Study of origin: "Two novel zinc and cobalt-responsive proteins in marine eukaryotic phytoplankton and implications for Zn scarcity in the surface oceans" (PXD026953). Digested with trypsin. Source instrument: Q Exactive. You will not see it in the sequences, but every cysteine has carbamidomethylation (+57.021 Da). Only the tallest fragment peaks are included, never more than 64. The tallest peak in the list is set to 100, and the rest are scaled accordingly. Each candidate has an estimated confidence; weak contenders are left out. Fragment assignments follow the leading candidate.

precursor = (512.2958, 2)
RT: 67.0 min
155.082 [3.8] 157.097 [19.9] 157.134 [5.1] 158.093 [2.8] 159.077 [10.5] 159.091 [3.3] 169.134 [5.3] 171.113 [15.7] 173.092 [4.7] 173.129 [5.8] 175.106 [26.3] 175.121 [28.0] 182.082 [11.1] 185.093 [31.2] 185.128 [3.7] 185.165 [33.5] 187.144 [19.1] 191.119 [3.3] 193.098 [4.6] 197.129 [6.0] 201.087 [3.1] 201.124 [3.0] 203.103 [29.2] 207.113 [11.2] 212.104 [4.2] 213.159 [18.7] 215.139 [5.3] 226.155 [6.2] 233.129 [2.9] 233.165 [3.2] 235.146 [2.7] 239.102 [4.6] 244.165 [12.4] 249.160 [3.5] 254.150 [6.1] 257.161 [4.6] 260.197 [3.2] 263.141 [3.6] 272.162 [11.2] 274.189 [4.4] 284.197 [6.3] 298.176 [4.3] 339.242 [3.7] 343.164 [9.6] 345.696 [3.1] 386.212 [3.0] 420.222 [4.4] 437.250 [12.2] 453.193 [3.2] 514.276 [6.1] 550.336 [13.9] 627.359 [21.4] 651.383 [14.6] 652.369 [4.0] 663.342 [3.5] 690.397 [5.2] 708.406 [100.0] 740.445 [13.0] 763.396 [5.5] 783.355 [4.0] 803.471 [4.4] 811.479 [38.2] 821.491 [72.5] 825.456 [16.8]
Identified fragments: 175.121 y1, 274.189 y2, 437.250 y3, 550.336 y4, 651.383 y5, 708.406 y6, 821.491 y7, 203.103 b2, 158.093 y1-17, 257.161 y2-17, 420.222 y3-17, 690.397 y6-18, 185.093 b2-18, 298.176 b3-18, 175.106 a2, 159.077 internal-GT, 171.113 internal-LG, 187.144 internal-TL-28, 197.129 internal-TL-18, 215.139 internal-TL, 235.146 internal-YV-28, 254.150 internal-TLG-18, 263.141 internal-YV, 272.162 internal-TLG
Matches: {"TTLGTIYVR": 0.99}
Chemical formula: C46H78N12O14
Monoisotopic mass: 1022.5760 Da
Error: +1.0 ppm
Intensity explained: 57%
Protein match: Photosystem II Psb31 protein domain-containing protein (THAPSDRAFT_24769, B8CC14)
Order not shown by the fragments: none